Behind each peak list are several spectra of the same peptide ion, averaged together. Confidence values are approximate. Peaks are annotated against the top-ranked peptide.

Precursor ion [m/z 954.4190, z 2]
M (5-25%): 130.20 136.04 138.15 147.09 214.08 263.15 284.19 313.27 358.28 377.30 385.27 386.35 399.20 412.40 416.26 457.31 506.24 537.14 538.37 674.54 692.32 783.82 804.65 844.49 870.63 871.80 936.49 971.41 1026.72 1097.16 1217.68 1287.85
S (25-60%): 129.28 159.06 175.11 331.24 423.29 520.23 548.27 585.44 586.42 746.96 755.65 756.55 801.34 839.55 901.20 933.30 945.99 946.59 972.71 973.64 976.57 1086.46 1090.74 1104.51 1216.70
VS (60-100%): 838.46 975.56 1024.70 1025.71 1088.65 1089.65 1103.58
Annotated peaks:
y1 +R: 175.11
y3 +TF: 423.29
y4 +D: 538.37
y7 +GNE: 838.46
y8 +H: 975.56
y9 +Q: 1103.58
y10 +I: 1216.70
y12(2+) +FE: 746.96
y13(2+) +D: 804.65
b3 +WND: 416.26
b5 +FE: 692.32
b7 +IQ: 933.30
y4-H2O: 520.23
b2-NH3: 284.19
b3-NH3: 399.20
y7 M+1: 839.55
y8 M+1: 976.57
y9 M+1: 1104.51
y10 M+1: 1217.68
Assignment: WNDFEIQHGNEDTFR - 0.99
Elemental formula: C84H114N24O28
Monoisotopic mass: 1906.8234 Da
Intensity explained: 34%
Bond coverage: 9 of 14
Stretches of unproven order: W1-N2, F4-E5, G9-E11, T13-F14

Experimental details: Sampled organism(s): Zea mays. Fragmentation: HCD. The fragment scans are low resolution (about ±0.5 m/z).